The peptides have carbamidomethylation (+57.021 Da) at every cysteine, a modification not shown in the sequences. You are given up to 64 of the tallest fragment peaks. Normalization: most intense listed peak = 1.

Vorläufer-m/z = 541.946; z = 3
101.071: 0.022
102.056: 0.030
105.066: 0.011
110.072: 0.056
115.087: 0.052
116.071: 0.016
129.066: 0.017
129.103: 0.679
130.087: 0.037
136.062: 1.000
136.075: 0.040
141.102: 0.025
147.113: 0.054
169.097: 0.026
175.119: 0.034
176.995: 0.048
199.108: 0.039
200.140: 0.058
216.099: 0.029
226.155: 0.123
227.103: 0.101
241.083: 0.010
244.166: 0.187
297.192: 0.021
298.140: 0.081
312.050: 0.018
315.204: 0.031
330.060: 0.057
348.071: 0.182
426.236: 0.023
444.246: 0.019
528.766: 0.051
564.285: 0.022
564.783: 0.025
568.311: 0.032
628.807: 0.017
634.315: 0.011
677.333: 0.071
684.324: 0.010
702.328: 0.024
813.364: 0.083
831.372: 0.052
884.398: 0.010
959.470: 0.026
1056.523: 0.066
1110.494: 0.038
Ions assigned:
y1 +K 147.113
y2 +P 244.166
y3 +A 315.204
y4 +E 444.246
y6 +EE 702.328
y7 +E 831.372
y8 +K 959.470
y9 +P 1056.523
y9^2 528.766
y10^2 +A 564.285
y11^2 +E 628.807
y12^2 +P 677.333
b6 568.311
y1-H2O 129.103
y1-NH3 130.087
y2-H2O 226.155
y3-H2O 297.192
y4-H2O 426.236
y6-H2O 684.324
y7-H2O 813.364
a2 115.087
int PEA 298.140
imm E 102.056
y10^2 iso1 564.783
Best candidate: AAKPEAPKEEEEAPK
Reliability: confident, 99%
Explained intensity: 50%; Cleavages seen: 11 of 14; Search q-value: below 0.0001; Protein: threonine--tRNA ligase (NCU02380, V5IKE8); Protein positions: 596-610; Species: Neurospora crassa; Order not fixed by the main ion series: A1-K3

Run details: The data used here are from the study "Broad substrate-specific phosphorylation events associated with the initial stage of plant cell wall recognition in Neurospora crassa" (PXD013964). Sample species: Neurospora crassa. The sample: strain: FGSC 2489; genotype: wild type; medium: Vogel's salts, pre-grown on 2% sucrose; treatment: D-galacturonic acid + L-rhamnose; dose: 1 mM each; time: 2 minute. The digestion used trypsin. The peptides were measured on Q Exactive.